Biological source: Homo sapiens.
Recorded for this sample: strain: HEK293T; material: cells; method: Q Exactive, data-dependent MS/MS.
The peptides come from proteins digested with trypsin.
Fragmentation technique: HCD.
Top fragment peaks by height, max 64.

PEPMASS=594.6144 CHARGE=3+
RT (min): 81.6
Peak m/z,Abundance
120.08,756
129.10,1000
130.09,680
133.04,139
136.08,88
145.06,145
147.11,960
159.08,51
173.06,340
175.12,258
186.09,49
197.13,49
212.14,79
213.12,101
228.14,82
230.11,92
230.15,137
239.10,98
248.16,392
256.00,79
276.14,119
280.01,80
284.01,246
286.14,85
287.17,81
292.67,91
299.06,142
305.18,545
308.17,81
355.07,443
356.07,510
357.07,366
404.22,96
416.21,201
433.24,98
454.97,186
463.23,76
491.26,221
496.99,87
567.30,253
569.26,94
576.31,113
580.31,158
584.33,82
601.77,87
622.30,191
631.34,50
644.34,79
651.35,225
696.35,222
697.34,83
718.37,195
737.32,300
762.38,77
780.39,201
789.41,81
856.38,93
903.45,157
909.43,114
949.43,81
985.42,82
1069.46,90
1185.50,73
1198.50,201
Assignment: [Carbamyl]-RRLDEC[Carbamidomethyl]EEAFQGTK
Est. probability: 0.99
Runners-up: -
Mass error: +2.9 ppm | Cleavages seen: 10 of 13 | Protein: Proteasome activator complex subunit 3 (PSME3, P61289) | Location: 87-100 | Taxon: Homo sapiens | Neutral mass: 1780.821 Da
Peak labels:
- 120.08: imm F
- 129.10: y(1)-H2O
- 130.09: y(1)-NH3
- 133.04: imm C(cam)
- 147.11: y(1)
- 159.08: internal-GT
- 186.09: internal-QG
- 230.15: y(2)-H2O
- 248.16: y(2)
- 276.14: internal-FQ
- 287.17: y(3)-H2O
- 292.67: b(4)++
- 305.18: y(3)
- 416.21: y(4)-NH3
- 433.24: y(4)
- 567.30: b(4)-NH3
- 580.31: y(5)
- 584.33: b(4)
- 601.77: b(9)++
- 651.35: y(6)
- 696.35: b(5)-NH3
- 762.38: y(7)-H2O
- 780.39: y(7)
- 856.38: b(6)-NH3
- 909.43: y(8)
- 985.42: b(7)-NH3
- 1069.46: y(9)
- 1185.50: b(9)-NH3
- 1198.50: y(10)